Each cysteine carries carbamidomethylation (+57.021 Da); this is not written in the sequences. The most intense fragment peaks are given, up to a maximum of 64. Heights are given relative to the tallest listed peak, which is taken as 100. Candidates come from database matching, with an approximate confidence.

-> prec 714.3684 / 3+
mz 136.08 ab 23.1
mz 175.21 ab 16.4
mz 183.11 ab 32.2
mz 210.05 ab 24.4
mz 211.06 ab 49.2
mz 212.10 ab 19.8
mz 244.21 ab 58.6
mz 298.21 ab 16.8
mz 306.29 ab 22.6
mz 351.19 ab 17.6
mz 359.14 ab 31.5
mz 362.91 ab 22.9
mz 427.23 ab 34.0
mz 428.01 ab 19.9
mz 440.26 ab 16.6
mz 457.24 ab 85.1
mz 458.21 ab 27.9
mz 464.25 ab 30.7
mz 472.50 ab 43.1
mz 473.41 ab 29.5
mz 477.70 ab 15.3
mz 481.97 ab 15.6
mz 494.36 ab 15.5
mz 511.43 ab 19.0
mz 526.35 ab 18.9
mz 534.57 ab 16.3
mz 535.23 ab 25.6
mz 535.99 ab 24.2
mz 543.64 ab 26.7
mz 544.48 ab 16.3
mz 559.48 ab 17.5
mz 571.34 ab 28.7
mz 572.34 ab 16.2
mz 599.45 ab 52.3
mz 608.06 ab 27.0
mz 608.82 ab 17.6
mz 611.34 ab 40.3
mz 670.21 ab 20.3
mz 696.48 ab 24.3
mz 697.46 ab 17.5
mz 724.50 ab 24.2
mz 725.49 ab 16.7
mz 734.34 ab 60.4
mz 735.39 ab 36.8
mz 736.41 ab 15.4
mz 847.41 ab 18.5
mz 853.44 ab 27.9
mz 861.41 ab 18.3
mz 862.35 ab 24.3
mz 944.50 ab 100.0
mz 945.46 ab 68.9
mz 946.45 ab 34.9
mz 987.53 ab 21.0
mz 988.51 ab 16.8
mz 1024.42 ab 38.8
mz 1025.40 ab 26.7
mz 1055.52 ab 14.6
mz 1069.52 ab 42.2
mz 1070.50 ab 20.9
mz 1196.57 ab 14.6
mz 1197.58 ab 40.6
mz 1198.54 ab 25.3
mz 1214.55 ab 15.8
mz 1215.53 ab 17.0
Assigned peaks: 175.21 (y1 +R) | 457.24 (y4 +PGQ) | 571.34 (y5 +N) | 734.34 (y6 +Y) | 847.41 (y7 +I) | 944.50 (y8 +P) | 351.19 (b3 +RGH) | 464.25 (b4 +L) | 611.34 (b5 +F) | 306.29 (b5^2+) | 724.50 (b6 +L) | 362.91 (b6^2+) | 853.44 (b7 +Q(+0.98)) | 427.23 (b7^2+) | 477.70 (b8^2+ +T) | 1069.52 (b9 +D) | 535.23 (b9^2+) | 1197.58 (b10 +Q) | 599.45 (b10^2+) | 440.26 (y4-NH3) | 1055.52 (y9-NH3) | 526.35 (b9-H2O^2+) | 136.08 (imm(Y)) | 458.21 (y4 M+1) | 735.39 (y6 M+1) | 945.46 (y8 M+1) | 1070.50 (b9 M+1) | 1198.54 (b10 M+1)
Top candidate: RGHLFLQ(+0.98)TDQPIYNPGQR (good, 90%)
Modified residues: deamidation on Q7
Elemental formula: C95H145N29O28
Mass error: +0.9 ppm
Precursor neutral mass: 2140.083 Da
Order not shown by the fragments: R1-H3, P15-Q17

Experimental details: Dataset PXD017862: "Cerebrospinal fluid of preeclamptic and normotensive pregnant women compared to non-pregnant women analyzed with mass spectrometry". Material from Homo sapiens was analysed. Conditions of this sample: material: cerebrospinal fluid; clinical group: non-pregnant. Digestion protease: trypsin. Precursors were fragmented using HCD; instrument: Orbitrap Fusion Lumos. Fragment tolerance: 0.5 m/z.